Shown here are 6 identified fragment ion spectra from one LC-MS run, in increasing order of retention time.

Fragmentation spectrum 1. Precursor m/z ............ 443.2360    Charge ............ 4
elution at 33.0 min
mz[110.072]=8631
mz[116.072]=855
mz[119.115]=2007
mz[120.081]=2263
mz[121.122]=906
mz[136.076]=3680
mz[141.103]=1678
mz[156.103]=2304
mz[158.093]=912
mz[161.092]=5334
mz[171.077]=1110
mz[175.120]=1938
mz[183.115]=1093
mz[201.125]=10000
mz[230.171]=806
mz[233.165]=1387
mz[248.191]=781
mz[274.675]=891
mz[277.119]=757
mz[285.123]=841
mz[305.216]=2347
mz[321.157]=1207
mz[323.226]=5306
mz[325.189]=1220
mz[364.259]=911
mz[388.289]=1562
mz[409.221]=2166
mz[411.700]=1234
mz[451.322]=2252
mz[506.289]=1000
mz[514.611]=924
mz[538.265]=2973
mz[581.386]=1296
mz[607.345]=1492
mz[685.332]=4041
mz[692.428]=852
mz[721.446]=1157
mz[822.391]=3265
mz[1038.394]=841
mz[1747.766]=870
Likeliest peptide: (+304.21)-DITSNIHFEAYR (90%)
Calculated monoisotopic mass: 1768.9069 Da; Mass error: +4.5 ppm; Intensity explained: 41%; Protein: Septin-9 (Septin9, Q80UG5); Precursor neutral mass: 1768.915 Da
Peaks accounted for: 175.120 -> y1; 409.221 -> y3; 538.265 -> y4; 685.332 -> y5; 822.391 -> y6; 411.700 -> y6²⁺; 158.093 -> y1-NH3; 321.157 -> y2-NH3; 110.072 -> imm H; 120.081 -> imm F; 136.076 -> imm Y; 305.216 -> cleaved tag

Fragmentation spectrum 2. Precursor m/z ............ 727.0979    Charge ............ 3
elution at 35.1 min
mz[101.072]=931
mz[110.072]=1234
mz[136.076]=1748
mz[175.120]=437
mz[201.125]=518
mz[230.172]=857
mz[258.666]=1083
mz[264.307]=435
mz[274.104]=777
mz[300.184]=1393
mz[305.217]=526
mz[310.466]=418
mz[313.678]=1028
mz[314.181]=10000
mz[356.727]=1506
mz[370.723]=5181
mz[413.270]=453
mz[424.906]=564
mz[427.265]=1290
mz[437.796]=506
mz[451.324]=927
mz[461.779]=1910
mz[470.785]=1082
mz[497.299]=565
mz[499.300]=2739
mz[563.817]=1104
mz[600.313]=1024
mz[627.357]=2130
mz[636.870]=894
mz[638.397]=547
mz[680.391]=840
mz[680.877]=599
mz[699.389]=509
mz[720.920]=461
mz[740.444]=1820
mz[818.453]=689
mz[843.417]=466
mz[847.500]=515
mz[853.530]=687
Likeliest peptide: (+304.21)-K(+304.21)ASSAEGSM(+15.99)K(+304.21)VR (90%)
Calculated monoisotopic mass: 2178.2612 Da; Mass error: +4.9 ppm; Intensity explained: 19%; Protein: High mobility group protein 2-like 1 (Hmgxb4, Q80Y32); Precursor neutral mass: 2178.272 Da
Peaks accounted for: 175.120 -> y1; 853.530 -> y4; 427.265 -> y4²⁺; 470.785 -> y5²⁺; 499.300 -> y6²⁺; 563.817 -> y7²⁺; 461.779 -> y5-H2O²⁺; 305.217 -> cleaved tag

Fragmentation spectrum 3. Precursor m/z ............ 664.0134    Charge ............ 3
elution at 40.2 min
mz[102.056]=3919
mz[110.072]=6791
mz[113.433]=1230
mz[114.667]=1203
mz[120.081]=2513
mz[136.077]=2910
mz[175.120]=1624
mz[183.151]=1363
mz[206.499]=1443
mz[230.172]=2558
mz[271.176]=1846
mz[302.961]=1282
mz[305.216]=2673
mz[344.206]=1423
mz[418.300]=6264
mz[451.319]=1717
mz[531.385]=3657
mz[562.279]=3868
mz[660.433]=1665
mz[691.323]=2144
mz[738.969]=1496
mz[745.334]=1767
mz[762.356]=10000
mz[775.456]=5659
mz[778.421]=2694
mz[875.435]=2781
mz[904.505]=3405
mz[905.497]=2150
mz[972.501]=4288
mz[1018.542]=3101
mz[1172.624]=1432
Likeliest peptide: (+304.21)-ILEDENPLAEYHSR (99%)
Calculated monoisotopic mass: 1989.0128 Da; Mass error: +2.8 ppm; Intensity explained: 73%; Protein: Activating signal cointegrator 1 (Trip4, Q9QXN3); Precursor neutral mass: 1989.018 Da
Peaks accounted for: 175.120 -> y1; 562.279 -> y4; 691.323 -> y5; 762.356 -> y6; 875.435 -> y7; 972.501 -> y8; 418.300 -> b1; 531.385 -> b2; 660.433 -> b3; 775.456 -> b4; 904.505 -> b5; 1018.542 -> b6; 745.334 -> y6-NH3; 102.056 -> imm E; 110.072 -> imm H; 136.077 -> imm Y; 305.216 -> cleaved tag

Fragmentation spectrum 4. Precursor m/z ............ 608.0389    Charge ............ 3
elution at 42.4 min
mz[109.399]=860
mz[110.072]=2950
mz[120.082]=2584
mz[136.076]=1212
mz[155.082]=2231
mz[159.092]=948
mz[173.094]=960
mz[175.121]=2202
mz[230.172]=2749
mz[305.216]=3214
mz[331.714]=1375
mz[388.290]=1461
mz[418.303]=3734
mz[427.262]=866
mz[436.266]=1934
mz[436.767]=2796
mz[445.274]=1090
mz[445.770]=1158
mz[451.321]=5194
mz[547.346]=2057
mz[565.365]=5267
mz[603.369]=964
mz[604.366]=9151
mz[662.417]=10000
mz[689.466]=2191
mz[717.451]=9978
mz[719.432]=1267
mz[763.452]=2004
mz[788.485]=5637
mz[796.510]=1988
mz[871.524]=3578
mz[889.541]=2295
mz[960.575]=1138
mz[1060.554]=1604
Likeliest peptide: (+304.21)-LEGLATAVTPNK(+304.21) (99%)
Calculated monoisotopic mass: 1821.0857 Da; Mass error: +5.0 ppm; Intensity explained: 69%; Protein: Oxysterol-binding protein-related protein 11 (Osbpl11, Q8CI95); Precursor neutral mass: 1821.095 Da
Peaks accounted for: 451.321 -> y1; 565.365 -> y2; 662.417 -> y3; 331.714 -> y3²⁺; 763.452 -> y4; 418.303 -> b1; 547.346 -> b2; 604.366 -> b3; 717.451 -> b4; 788.485 -> b5; 889.541 -> b6; 960.575 -> b7; 871.524 -> b6-H2O; 155.082 -> int AT-H2O; 173.094 -> int AT; 305.216 -> cleaved tag

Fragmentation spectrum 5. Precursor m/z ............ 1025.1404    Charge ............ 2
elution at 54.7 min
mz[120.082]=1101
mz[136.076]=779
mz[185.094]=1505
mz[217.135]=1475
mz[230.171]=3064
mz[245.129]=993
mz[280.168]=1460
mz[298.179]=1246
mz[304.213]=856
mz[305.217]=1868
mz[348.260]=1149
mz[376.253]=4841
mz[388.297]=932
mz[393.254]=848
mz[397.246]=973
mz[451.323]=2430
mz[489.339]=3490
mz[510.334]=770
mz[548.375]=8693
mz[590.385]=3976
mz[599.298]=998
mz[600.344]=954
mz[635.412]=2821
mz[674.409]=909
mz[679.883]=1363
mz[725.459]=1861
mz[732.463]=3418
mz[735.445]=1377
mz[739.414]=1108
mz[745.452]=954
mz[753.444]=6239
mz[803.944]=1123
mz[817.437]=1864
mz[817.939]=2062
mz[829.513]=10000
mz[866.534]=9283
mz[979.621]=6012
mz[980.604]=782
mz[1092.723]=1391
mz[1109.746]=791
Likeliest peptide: (+304.21)-ALTYLLLQPPSPK(+304.21) (99%)
Calculated monoisotopic mass: 2048.2531 Da; Mass error: +6.4 ppm; Intensity explained: 71%; Protein: WD repeat-containing protein 7 (Wdr7, Q920I9); Precursor neutral mass: 2048.266 Da
Peaks accounted for: 451.323 -> y1; 548.375 -> y2; 635.412 -> y3; 732.463 -> y4; 829.513 -> y5; 376.253 -> b1; 489.339 -> b2; 590.385 -> b3; 753.444 -> b4; 866.534 -> b5; 979.621 -> b6; 735.445 -> b4-H2O; 348.260 -> a1; 725.459 -> a4; 185.094 -> int PS; 136.076 -> imm Y; 305.217 -> cleaved tag

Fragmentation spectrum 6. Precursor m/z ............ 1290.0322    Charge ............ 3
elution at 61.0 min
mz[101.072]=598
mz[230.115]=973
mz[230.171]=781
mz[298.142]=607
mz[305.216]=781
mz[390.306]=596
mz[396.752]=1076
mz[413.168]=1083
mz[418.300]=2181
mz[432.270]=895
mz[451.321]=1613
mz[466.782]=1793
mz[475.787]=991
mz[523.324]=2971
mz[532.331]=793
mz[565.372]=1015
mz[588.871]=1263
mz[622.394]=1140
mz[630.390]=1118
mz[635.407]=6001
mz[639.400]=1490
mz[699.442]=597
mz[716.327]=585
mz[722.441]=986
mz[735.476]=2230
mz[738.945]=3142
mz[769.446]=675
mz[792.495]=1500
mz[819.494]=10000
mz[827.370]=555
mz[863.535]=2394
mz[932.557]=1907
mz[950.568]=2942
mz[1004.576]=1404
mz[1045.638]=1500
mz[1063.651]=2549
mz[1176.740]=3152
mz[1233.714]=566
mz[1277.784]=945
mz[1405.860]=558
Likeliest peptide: (+304.21)-LFGLGASLLTQASTLMSVQPEADTQGQPSPSK(+304.21) (99%)
Calculated monoisotopic mass: 3867.0585 Da; Mass error: +4.2 ppm; Intensity explained: 71%; Protein: Protein bassoon (Bsn, O88737); Precursor neutral mass: 3867.075 Da
Peaks accounted for: 451.321 -> y1; 635.407 -> y3; 722.441 -> y4; 819.494 -> y5; 1004.576 -> y7; 418.300 -> b1; 565.372 -> b2; 622.394 -> b3; 735.476 -> b4; 792.495 -> b5; 863.535 -> b6; 950.568 -> b7; 1063.651 -> b8; 1176.740 -> b9; 1277.784 -> b10; 932.557 -> b7-H2O; 1045.638 -> b8-H2O; 390.306 -> a1; 230.115 -> int TQ; 298.142 -> int PEA; 413.168 -> int PEAD; 101.072 -> imm Q; 305.216 -> cleaved tag

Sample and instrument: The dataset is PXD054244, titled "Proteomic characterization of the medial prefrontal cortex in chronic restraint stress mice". Sample source (organism): Mus musculus. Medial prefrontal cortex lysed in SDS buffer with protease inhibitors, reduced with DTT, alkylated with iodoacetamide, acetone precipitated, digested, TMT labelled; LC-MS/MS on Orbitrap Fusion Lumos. Sample conditions: material: medial prefrontal cortex. For digestion, trypsin was used. For these measurements the instrument was Orbitrap Fusion Lumos.